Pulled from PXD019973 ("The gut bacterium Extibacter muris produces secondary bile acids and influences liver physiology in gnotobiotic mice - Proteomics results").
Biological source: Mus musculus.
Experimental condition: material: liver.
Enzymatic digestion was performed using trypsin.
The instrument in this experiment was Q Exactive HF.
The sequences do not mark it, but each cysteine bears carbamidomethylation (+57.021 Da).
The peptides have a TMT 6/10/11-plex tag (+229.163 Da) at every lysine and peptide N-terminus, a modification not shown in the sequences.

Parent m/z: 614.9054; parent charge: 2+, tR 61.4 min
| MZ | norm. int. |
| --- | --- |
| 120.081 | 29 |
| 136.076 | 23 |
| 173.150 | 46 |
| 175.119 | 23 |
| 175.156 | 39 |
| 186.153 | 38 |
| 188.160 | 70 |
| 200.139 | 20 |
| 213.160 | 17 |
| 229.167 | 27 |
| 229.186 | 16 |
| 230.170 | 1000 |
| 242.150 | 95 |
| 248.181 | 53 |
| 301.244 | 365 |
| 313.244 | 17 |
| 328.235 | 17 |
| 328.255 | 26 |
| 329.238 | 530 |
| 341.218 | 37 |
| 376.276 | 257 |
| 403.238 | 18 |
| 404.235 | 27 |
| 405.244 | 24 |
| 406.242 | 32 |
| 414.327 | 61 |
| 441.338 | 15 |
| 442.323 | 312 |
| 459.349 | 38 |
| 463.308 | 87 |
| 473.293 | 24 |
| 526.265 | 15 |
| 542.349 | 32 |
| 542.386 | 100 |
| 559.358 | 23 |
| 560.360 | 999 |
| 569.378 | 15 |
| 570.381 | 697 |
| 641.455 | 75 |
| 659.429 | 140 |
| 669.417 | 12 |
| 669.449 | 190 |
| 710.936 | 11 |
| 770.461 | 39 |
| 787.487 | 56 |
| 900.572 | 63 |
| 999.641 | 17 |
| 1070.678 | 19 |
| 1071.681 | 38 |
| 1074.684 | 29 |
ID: VIQVPSK - 99%
Mods: only the fixed ones
Monoisotopic mass: 1227.7957 Da
Matched intensity: 86%
Bond coverage: 6 of 6
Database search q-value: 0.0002
Measured neutral mass: 1227.796 Da
Order taken from the database: none
Annotation: 230.170 [whole tag] | 242.150 [IQ internal] | 301.244 [a1] | 329.238 [b1] | 341.218 [IQV internal] | 376.276 [y1] | 414.327 [a2] | 442.323 [b2] | 463.308 [y2] | 542.349 [y3-18] | 542.386 [a3] | 560.360 [y3] | 570.381 [b3] | 641.455 [a4] | 659.429 [y4] | 669.449 [b4] | 770.461 [y5-17] | 787.487 [y5] | 900.572 [y6]